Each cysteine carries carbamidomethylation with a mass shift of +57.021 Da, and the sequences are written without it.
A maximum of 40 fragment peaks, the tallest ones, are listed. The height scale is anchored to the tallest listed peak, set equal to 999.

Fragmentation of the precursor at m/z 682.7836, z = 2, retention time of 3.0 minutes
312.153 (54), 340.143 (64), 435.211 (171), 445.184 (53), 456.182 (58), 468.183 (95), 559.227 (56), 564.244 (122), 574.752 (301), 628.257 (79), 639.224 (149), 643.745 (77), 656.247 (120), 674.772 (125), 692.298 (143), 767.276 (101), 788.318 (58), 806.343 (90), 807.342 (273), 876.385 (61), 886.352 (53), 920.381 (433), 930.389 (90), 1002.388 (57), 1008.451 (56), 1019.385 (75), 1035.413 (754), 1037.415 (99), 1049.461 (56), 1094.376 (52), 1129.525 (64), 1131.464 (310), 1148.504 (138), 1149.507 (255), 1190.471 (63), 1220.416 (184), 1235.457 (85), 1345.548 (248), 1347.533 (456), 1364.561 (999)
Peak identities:
564.244: y4
692.298: y5
806.343: y6
920.381: y7
1035.413: y8
1148.504: y9
574.752: y9^2
559.227: b5
930.389: b8
1131.464: y9-NH3
312.153: b3-H2O
656.247: b6-NH3
Leading candidate: SELDNNQECQK [near certain, 99%]
Modifications: only the fixed ones | Chemical formula: C52H85N17O24S | Calculated monoisotopic mass: 1363.5674 Da | Mass error: -10.8 ppm | Share of listed intensity explained: 39% | Source protein: Adenylate kinase (ADK1, A0A9W4UA43) | Protein positions: 184-194 | Species: Periconia digitata

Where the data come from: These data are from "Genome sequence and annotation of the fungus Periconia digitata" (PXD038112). The sample was obtained from Periconia digitata. Experimental condition: strain: Y3 (CNCM I-4278); material: mycelium. Protein cleavage by trypsin. Measurements were performed with timsTOF Pro as the instrument.